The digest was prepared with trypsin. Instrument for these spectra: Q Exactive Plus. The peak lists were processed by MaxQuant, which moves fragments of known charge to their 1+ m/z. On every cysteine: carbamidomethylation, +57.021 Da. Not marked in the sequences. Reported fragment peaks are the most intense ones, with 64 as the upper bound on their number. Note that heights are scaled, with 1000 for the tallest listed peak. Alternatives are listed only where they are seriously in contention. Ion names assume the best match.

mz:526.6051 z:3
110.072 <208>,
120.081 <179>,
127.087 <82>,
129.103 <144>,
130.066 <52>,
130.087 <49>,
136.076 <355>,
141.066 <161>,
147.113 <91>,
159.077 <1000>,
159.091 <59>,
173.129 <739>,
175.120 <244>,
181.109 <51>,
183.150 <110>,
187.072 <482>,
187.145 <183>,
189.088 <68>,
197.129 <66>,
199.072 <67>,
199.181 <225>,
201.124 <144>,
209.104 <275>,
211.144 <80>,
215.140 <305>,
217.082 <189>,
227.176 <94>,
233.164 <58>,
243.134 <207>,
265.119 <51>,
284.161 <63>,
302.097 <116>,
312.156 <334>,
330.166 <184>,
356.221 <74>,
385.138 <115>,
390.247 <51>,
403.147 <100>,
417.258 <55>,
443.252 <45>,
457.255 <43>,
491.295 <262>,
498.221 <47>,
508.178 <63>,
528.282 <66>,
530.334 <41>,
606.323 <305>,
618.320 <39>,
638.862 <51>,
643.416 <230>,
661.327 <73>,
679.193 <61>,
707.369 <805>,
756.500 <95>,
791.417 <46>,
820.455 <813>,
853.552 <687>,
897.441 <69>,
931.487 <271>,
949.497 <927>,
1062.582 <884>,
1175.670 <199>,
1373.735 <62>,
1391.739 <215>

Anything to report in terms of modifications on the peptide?
Modifications to report: none.

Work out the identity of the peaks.
- y1, 175.120
- y3, 390.247
- y4, 491.295
- y5, 606.323
- y6, 707.369
- y7, 820.455
- y8, 949.497
- y9, 1062.582
- y10, 1175.670
- y11++, 638.862
- y12, 1391.739
- b2, 187.072
- b3, 302.097
- b4, 403.147
- y8-H2O, 931.487
- y12-H2O, 1373.735
- b4-H2O, 385.138
- b5-H2O, 498.221
- a2, 159.077
- internal-TL-CO, 187.145
- internal-TS, 189.088
- internal-TL-H2O, 197.129
- internal-DT-H2O, 199.072
- internal-LL-CO, 199.181
- internal-TL, 215.140
- internal-DT, 217.082
- internal-LL, 227.176
- internal-LE, 243.134
- internal-DTL-H2O, 312.156
- internal-DTL, 330.166
- internal-LLE, 356.221
- internal-DTLL, 443.252

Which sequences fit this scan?
DADTLLELTDTSKR, secure, 99%

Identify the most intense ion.
m/z 159.077 represents a2, namely the first 2 residues (DA), charge 1+, minus CO.

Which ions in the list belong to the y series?
y1, y3, y4, y5, y6, y7, y8, y9, y10, y11 and y12.